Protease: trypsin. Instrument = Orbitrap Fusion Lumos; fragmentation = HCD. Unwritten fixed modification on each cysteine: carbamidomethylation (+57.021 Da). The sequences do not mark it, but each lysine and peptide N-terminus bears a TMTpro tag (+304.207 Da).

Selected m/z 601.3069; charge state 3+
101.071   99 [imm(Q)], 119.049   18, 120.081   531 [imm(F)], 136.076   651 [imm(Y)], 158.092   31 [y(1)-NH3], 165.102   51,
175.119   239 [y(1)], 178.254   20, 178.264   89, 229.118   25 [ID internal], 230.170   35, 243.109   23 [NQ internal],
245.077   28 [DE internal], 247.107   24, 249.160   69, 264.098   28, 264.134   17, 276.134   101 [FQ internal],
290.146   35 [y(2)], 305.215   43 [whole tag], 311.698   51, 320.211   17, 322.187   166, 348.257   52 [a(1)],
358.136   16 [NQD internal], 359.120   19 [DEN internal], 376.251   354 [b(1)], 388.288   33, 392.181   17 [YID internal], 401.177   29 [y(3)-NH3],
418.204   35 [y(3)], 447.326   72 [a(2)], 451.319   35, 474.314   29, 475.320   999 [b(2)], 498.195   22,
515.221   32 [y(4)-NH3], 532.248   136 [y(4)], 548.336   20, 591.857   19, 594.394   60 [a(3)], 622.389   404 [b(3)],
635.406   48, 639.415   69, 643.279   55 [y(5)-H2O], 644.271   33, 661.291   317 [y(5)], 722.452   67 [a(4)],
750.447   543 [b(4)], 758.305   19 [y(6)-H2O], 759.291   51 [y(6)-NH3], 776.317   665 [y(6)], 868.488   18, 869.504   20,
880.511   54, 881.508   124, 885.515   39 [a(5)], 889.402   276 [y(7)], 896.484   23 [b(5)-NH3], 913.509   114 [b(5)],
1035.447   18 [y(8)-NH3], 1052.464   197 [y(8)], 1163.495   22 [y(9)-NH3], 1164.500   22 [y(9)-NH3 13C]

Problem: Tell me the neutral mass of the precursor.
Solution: 1800.899 Da, where the mass equals 3 times (m/z − 1.00728).

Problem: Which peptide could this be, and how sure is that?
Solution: AVFQYIDENQDR (0.99)

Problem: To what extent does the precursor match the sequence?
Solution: Theory gives m/z 601.3062; the error is then +1.2 ppm.

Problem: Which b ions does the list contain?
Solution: b1, b2, b3, b4 and b5.

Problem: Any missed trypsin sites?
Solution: No, none.